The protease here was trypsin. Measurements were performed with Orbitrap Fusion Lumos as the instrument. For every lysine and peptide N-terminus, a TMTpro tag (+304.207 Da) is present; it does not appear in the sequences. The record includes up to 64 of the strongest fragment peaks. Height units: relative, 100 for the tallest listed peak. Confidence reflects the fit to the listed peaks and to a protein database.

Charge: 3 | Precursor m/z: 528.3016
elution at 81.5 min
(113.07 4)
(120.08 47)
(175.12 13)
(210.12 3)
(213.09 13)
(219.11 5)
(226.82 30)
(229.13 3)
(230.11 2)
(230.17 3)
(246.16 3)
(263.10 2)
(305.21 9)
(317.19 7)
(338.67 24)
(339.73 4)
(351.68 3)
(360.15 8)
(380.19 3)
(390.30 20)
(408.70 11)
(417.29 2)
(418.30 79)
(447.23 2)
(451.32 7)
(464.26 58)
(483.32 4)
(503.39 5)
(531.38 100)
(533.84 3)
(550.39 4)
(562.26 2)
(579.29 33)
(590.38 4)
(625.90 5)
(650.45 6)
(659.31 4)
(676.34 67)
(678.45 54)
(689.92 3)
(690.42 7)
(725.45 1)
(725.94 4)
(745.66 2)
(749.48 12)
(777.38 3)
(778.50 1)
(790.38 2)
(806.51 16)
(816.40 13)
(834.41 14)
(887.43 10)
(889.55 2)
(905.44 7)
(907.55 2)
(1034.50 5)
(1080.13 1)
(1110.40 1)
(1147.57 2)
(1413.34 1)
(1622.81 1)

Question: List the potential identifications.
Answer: IIFAGTPDFAAR
How sure: 99%

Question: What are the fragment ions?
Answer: 120.08 [F immonium] | 175.12 [y1] | 213.09 [int(PD)] | 219.11 [int(FA)] | 229.13 [y2-NH3] | 230.11 [int(AGT)] | 246.16 [y2] | 263.10 [int(DF)] | 305.21 [tag ion] | 317.19 [y3] | 338.67 [y6 2+] | 360.15 [int(PDF)] | 380.19 [y7-H2O 2+] | 390.30 [a1] | 408.70 [y8-H2O 2+] | 418.30 [b1] | 447.23 [y4-NH3] | 464.26 [y4] | 503.39 [a2] | 531.38 [b2] | 562.26 [y5-NH3] | 579.29 [y5] | 650.45 [a3] | 659.31 [y6-NH3] | 676.34 [y6] | 678.45 [b3] | 749.48 [b4] | 777.38 [y7] | 806.51 [b5] | 816.40 [y8-H2O] | 834.41 [y8] | 887.43 [y9-H2O] | 889.55 [b6-H2O] | 905.44 [y9] | 907.55 [b6] | 1034.50 [y10-H2O]